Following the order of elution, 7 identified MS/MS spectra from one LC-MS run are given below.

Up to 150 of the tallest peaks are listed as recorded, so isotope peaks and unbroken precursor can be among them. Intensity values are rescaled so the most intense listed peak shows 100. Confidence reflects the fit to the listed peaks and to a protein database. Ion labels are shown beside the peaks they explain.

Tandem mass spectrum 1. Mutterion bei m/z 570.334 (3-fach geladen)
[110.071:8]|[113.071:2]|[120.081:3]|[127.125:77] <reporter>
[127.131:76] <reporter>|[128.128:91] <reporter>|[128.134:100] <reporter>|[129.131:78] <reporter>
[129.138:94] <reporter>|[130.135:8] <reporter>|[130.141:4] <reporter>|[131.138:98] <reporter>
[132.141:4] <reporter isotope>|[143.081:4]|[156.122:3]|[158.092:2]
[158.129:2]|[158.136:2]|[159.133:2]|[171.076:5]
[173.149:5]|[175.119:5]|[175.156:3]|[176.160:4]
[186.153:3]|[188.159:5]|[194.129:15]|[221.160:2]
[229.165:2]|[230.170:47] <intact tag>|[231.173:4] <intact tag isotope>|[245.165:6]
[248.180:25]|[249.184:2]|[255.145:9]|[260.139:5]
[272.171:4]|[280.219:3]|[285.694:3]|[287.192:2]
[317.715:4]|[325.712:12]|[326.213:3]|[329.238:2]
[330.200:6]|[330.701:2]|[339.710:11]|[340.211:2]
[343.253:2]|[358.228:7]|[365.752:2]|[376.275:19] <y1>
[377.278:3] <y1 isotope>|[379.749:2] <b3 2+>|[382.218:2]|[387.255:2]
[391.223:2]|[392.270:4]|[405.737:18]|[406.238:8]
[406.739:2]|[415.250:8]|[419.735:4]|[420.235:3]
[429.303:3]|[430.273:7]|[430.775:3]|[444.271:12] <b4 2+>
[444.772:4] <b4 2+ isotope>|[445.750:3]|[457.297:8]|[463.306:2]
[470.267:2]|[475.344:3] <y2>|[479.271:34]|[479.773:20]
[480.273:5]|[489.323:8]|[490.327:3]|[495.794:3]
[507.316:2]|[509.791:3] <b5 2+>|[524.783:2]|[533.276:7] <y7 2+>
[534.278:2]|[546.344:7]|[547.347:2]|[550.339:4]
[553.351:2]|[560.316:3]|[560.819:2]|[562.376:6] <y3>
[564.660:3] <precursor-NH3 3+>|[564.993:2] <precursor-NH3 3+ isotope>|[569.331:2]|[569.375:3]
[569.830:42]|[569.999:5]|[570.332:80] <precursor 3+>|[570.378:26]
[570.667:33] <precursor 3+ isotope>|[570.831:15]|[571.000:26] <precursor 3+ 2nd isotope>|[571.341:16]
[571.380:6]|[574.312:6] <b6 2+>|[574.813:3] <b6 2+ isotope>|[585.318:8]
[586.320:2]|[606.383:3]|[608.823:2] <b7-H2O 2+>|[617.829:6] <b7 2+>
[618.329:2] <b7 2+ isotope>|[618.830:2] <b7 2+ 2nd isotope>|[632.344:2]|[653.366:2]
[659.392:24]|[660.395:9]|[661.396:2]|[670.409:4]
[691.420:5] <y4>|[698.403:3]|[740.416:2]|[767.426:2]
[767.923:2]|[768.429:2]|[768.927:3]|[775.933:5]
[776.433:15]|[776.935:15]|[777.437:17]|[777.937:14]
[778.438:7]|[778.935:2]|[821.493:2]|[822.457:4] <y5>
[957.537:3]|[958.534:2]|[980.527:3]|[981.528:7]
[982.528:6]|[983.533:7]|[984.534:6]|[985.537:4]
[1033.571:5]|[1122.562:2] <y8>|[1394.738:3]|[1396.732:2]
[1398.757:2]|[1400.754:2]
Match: (tmt)-K(tmt)GNEMESVK(tmt) [high]
PTMs: a TMT 6/10/11-plex tag on the N-terminus, a TMT 6/10/11-plex tag on K1 and a TMT 6/10/11-plex tag on K9
Molecular formula: C65[13C]12H132N15[15N]3O22S
Bonds covered: 8 of 8
Measured neutral mass: 1707.980 Da

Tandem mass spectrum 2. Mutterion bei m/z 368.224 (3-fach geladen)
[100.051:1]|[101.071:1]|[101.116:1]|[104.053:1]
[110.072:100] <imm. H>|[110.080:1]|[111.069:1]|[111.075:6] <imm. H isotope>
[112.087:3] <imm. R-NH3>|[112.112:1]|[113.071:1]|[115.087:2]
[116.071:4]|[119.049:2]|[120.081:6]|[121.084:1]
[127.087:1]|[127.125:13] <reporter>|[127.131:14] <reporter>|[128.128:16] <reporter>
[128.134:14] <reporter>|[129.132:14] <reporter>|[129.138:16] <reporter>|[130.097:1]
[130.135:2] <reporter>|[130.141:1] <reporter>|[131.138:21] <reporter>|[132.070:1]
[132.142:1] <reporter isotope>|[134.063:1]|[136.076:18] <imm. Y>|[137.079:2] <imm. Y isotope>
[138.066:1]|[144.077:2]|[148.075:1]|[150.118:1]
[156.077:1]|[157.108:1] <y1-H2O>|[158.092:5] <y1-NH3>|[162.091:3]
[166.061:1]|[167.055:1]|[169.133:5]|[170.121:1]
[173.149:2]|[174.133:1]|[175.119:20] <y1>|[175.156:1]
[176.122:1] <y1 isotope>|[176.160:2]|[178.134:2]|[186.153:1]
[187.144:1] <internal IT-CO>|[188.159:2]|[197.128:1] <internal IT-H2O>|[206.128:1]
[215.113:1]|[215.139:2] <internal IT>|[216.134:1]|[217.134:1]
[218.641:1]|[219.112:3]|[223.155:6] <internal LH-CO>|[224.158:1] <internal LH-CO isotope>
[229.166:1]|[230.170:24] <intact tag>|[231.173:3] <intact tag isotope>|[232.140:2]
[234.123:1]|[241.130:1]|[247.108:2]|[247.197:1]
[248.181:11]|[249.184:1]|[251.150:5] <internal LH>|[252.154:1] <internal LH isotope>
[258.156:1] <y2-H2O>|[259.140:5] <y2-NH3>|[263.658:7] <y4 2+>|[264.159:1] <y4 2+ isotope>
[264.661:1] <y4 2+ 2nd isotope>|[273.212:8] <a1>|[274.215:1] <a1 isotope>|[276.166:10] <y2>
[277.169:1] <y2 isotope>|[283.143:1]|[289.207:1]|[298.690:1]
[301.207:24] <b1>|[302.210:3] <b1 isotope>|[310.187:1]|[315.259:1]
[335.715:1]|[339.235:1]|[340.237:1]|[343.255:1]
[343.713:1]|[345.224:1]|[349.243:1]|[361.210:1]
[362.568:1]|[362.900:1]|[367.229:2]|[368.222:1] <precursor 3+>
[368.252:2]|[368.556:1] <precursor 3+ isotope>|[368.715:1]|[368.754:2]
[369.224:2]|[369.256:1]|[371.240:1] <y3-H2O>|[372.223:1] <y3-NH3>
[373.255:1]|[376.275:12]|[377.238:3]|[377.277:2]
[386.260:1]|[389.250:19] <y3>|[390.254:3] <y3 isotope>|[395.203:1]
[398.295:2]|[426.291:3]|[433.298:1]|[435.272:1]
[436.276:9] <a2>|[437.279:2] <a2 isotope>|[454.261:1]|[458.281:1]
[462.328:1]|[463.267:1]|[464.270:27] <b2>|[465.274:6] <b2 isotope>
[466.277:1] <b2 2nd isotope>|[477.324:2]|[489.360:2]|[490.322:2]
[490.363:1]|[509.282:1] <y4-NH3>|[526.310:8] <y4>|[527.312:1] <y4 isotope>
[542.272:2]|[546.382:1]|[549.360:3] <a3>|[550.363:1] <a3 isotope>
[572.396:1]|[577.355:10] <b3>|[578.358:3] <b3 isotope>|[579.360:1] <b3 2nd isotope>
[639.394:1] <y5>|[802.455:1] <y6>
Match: (tmt)-AYLHITR [very high]
PTMs: a TMT 6/10/11-plex tag on the N-terminus
Molecular formula: C48[13C]4H84N13[15N]O12
Bonds covered: 6 of 6
Measured neutral mass: 1101.650 Da

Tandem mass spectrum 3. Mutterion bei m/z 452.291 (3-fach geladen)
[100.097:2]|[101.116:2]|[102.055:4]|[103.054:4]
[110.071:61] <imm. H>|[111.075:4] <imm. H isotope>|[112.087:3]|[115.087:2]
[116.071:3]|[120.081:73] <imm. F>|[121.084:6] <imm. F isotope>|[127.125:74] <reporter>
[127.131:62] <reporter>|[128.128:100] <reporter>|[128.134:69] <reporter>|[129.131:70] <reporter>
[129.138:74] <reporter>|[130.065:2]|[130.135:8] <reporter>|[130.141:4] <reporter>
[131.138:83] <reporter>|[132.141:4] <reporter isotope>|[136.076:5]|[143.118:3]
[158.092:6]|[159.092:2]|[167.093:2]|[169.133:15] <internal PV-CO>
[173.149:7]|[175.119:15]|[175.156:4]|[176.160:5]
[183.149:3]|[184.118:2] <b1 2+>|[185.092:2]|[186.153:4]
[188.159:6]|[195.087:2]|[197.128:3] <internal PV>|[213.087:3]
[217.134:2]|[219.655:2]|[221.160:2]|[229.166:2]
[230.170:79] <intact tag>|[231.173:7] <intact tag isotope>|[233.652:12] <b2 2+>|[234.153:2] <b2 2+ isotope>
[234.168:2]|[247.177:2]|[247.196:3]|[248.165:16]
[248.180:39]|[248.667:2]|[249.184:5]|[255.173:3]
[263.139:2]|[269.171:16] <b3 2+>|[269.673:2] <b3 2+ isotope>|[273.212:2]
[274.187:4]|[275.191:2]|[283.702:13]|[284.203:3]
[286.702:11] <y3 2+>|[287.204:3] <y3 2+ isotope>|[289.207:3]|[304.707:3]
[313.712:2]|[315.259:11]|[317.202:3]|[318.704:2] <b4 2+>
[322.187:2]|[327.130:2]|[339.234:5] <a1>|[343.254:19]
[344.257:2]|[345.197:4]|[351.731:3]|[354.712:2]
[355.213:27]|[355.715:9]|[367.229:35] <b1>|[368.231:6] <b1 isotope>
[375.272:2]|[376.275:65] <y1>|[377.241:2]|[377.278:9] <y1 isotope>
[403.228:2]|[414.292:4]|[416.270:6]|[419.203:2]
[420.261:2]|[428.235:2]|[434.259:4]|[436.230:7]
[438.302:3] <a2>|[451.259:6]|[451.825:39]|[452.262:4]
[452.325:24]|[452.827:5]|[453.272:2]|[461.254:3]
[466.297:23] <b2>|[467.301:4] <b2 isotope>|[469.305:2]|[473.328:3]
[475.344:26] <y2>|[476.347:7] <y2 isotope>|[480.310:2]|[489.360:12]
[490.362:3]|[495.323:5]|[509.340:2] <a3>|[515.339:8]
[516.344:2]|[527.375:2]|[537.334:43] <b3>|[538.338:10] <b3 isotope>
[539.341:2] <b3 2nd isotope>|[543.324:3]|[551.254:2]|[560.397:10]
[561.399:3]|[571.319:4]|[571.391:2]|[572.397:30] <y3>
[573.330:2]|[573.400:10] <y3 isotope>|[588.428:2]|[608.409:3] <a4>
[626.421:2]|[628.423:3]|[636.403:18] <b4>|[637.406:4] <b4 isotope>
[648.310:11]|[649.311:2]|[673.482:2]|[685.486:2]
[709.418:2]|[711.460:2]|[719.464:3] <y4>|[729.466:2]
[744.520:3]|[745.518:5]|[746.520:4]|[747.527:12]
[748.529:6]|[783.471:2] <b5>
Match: (tmt)-HVAVFPVK(tmt) [very high]
PTMs: a TMT 6/10/11-plex tag on the N-terminus and a TMT 6/10/11-plex tag on K8
Molecular formula: C60[13C]8H109N13[15N]2O13
Bonds covered: 7 of 7
Measured neutral mass: 1353.851 Da

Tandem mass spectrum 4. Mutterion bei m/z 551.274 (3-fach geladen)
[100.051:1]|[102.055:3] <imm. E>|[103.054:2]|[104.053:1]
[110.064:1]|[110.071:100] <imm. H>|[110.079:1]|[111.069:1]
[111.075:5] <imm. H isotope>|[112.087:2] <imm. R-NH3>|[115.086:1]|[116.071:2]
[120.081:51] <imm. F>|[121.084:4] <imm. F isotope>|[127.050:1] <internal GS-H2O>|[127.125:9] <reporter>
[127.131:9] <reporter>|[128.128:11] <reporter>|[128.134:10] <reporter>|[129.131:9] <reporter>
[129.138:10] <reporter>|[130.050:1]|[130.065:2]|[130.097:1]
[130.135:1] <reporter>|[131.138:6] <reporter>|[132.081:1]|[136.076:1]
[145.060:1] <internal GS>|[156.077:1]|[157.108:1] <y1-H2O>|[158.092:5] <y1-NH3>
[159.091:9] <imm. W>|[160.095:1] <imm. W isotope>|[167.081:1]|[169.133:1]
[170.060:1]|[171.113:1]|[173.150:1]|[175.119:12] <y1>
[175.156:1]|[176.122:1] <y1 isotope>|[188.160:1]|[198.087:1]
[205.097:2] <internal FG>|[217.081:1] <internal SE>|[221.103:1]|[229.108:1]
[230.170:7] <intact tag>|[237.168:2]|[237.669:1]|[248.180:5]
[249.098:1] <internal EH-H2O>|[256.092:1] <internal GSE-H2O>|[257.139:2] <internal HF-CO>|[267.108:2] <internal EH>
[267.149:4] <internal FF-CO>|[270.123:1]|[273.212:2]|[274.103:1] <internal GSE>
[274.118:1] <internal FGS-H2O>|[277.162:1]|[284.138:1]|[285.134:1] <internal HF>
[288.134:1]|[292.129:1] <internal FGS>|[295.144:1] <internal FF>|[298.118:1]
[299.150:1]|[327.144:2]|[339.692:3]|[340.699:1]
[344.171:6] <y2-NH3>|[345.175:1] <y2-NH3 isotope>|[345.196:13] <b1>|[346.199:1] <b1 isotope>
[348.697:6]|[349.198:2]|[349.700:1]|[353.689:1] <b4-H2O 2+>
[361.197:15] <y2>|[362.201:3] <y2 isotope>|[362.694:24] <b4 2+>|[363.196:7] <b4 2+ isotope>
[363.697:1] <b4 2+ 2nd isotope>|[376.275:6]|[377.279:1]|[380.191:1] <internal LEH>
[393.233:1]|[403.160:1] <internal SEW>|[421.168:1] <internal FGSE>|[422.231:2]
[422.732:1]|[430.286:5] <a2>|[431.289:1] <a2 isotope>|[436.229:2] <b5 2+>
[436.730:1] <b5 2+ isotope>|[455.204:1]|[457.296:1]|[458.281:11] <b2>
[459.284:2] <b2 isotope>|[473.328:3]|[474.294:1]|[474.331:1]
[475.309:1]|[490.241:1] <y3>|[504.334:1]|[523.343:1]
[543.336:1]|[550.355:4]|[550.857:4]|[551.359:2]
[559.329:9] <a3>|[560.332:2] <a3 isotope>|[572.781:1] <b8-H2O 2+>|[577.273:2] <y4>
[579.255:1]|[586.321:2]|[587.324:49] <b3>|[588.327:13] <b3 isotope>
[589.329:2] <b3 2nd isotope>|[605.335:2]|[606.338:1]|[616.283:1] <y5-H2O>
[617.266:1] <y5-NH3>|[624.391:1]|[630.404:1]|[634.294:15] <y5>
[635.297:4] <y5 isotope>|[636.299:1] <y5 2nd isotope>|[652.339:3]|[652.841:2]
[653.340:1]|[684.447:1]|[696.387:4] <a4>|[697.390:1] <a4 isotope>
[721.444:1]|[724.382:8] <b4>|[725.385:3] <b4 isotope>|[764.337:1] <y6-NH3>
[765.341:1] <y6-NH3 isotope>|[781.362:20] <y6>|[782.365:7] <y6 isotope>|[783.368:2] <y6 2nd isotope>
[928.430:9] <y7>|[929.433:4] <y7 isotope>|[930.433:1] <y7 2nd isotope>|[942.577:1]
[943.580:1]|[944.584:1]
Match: (tmt)-DLEHFFGSEWR [very high]
PTMs: a TMT 6/10/11-plex tag on the N-terminus
Molecular formula: C74[13C]4H107N18[15N]O21
Bonds covered: 10 of 10
Measured neutral mass: 1650.800 Da

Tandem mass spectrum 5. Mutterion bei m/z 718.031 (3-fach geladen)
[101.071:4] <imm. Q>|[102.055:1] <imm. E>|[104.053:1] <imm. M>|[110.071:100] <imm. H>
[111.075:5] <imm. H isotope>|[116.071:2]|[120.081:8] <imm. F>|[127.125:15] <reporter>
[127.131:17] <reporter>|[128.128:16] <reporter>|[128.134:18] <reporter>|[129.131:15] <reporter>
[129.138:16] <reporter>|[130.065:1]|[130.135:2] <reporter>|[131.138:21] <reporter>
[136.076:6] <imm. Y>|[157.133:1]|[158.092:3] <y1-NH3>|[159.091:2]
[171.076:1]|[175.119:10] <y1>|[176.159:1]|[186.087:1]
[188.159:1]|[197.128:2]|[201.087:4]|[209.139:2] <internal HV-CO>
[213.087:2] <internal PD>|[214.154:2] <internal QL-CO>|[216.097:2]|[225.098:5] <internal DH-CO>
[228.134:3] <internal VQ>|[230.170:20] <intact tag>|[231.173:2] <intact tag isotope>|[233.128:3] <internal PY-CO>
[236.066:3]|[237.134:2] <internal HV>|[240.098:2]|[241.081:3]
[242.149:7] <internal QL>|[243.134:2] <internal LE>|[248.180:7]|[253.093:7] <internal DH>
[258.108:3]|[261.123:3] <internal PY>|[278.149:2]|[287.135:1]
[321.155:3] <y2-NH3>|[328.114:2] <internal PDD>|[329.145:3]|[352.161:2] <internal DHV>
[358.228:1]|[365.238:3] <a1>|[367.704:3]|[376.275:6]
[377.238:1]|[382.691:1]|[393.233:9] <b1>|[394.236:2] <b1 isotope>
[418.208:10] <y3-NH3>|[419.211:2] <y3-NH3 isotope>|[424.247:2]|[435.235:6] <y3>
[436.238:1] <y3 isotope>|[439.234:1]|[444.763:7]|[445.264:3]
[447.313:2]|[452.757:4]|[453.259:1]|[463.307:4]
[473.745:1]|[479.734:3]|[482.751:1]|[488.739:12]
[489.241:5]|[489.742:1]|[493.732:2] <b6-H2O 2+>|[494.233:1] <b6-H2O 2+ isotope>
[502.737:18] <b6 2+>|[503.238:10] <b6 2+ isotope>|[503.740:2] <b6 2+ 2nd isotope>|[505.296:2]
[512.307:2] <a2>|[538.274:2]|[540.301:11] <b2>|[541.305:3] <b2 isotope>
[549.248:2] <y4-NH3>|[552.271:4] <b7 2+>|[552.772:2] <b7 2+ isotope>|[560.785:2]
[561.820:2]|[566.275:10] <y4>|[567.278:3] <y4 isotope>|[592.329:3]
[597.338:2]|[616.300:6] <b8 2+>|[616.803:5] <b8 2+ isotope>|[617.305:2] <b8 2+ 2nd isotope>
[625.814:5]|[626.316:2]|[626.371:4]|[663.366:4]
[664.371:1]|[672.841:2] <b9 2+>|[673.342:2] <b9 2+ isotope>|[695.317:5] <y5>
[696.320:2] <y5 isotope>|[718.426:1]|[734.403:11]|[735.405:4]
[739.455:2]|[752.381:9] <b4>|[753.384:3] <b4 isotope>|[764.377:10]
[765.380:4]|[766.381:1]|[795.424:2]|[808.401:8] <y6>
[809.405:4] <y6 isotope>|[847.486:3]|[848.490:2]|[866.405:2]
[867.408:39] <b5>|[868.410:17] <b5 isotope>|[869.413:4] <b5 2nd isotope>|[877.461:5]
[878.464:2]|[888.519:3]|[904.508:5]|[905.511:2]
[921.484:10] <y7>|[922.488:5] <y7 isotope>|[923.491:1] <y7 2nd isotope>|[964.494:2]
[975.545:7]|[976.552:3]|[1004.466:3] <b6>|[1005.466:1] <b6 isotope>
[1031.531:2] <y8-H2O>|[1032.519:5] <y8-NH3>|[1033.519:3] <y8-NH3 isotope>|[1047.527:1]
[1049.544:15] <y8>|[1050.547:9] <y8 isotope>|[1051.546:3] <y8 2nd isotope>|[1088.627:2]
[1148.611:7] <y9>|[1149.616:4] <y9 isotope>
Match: (tmt)-YFPDDHVQLLEMPYR [very high]
PTMs: a TMT 6/10/11-plex tag on the N-terminus
Molecular formula: C97[13C]4H147N22[15N]O27S
Bonds covered: 12 of 14
Measured neutral mass: 2151.071 Da

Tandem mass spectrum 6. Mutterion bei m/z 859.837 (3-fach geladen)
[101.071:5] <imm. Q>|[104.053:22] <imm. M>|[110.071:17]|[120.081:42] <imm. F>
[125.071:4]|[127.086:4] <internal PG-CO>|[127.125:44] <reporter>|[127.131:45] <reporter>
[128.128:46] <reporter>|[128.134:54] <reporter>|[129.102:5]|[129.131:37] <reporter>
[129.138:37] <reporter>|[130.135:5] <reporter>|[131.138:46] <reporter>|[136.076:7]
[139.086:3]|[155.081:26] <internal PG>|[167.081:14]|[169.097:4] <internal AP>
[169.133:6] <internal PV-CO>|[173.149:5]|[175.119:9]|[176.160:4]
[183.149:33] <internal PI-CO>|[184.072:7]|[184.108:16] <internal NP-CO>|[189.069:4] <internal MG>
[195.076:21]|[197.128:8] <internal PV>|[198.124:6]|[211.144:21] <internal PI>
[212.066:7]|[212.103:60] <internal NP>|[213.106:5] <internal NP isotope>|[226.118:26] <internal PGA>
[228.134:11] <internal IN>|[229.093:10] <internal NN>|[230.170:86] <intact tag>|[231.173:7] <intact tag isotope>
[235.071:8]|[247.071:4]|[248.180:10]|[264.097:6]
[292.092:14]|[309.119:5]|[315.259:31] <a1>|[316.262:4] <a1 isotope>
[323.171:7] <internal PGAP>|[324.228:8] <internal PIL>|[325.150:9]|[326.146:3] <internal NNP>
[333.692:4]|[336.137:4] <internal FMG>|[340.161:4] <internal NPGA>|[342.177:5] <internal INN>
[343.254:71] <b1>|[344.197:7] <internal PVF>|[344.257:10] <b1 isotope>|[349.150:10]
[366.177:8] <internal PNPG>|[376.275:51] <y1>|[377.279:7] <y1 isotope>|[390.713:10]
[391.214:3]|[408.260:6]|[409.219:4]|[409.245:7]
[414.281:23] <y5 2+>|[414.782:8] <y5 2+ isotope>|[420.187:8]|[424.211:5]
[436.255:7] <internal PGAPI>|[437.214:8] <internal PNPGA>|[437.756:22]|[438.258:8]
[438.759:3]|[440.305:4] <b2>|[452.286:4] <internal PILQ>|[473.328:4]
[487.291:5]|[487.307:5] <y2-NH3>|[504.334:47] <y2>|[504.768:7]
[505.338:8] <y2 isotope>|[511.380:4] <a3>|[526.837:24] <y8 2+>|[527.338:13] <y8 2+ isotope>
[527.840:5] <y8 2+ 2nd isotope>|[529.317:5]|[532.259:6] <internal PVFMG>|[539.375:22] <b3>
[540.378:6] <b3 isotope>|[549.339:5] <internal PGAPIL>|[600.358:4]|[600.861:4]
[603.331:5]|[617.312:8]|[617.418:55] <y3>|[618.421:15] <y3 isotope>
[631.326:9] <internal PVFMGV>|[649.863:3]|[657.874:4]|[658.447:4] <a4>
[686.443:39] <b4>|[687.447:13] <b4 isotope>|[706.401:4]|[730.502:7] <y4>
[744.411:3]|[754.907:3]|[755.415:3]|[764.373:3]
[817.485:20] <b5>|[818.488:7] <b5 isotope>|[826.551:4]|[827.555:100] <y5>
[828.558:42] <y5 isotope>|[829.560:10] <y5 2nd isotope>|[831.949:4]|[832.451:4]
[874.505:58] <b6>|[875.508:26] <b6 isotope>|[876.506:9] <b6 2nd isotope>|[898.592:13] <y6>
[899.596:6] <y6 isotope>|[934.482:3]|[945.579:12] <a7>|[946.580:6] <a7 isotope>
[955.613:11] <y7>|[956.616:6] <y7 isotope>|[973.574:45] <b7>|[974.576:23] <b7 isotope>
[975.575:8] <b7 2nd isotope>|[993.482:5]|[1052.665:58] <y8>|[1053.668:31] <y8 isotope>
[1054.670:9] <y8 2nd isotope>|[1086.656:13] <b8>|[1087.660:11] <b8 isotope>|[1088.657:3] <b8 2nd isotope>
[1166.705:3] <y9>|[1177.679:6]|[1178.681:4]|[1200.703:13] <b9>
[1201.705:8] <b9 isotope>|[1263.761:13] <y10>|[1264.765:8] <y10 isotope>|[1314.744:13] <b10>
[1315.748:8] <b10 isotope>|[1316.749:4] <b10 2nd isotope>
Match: (tmt)-IPVFMGVINNPNPGAPILQK(tmt) [very high]
PTMs: a TMT 6/10/11-plex tag on the N-terminus and a TMT 6/10/11-plex tag on K20
Molecular formula: C114[13C]8H199N27[15N]2O29S
Bonds covered: 19 of 19
Measured neutral mass: 2576.489 Da

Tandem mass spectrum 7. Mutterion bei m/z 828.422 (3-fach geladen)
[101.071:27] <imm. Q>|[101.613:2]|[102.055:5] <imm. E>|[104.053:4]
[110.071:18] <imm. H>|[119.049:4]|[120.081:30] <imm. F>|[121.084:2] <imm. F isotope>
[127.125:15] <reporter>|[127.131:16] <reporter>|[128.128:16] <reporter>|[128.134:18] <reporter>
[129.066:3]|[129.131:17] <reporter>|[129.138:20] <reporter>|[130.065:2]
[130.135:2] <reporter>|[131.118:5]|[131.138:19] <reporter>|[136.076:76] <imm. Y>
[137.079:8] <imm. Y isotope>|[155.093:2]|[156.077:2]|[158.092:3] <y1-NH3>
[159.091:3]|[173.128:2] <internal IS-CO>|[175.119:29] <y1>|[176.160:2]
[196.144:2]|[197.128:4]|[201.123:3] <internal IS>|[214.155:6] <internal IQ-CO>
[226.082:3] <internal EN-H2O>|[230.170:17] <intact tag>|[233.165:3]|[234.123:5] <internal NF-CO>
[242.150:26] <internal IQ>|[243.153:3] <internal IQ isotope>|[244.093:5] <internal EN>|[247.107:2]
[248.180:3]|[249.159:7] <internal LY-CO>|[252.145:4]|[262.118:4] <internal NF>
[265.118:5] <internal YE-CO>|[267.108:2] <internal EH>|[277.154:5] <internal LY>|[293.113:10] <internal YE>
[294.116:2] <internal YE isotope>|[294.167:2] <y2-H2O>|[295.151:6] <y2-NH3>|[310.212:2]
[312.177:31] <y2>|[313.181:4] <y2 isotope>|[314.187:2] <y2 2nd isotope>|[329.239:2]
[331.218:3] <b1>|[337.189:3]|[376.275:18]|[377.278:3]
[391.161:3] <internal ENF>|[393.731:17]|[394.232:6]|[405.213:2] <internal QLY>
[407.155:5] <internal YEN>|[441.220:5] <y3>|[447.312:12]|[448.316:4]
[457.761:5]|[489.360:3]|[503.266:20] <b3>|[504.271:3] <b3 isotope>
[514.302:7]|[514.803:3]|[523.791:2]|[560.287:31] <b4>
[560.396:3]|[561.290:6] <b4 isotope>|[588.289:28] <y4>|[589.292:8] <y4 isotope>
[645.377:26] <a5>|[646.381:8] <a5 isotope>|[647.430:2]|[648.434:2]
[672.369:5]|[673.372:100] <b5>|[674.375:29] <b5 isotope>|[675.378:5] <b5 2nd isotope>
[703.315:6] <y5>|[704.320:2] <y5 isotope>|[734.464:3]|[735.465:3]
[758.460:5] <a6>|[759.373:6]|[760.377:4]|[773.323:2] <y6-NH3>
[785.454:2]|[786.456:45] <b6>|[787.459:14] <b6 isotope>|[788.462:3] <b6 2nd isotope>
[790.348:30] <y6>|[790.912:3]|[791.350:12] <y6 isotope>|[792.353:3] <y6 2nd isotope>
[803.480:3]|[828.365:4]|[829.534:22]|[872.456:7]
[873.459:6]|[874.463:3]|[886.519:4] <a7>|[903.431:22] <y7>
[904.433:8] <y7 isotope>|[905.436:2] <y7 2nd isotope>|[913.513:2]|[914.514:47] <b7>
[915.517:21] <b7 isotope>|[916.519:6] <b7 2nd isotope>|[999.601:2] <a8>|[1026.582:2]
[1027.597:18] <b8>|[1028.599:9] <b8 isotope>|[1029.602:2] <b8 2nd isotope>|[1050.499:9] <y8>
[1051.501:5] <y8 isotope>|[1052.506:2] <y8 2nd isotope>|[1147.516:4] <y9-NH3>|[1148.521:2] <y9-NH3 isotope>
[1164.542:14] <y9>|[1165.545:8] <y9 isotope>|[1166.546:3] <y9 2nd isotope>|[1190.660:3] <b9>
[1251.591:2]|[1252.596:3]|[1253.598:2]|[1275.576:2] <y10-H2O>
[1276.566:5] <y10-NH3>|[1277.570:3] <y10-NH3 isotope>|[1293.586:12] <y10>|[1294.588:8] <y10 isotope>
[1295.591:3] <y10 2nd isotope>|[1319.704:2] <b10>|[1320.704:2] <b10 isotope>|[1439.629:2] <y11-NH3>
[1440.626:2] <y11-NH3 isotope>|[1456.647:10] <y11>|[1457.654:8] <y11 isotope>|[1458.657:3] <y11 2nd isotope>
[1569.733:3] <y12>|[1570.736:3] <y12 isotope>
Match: (tmt)-TGDGIIQLYENFISDFEHR [very high]
PTMs: a TMT 6/10/11-plex tag on the N-terminus
Molecular formula: C109[13C]4H168N27[15N]O35
Bonds covered: 17 of 18
Measured neutral mass: 2482.244 Da

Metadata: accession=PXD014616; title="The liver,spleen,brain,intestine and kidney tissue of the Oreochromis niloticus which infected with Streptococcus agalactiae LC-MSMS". The material is from Oreochromis niloticus niloticus. Conditions of this sample: fraction: 10. Digestion of the proteins employed trypsin. MS/MS on Q Exactive, fragmentation by HCD.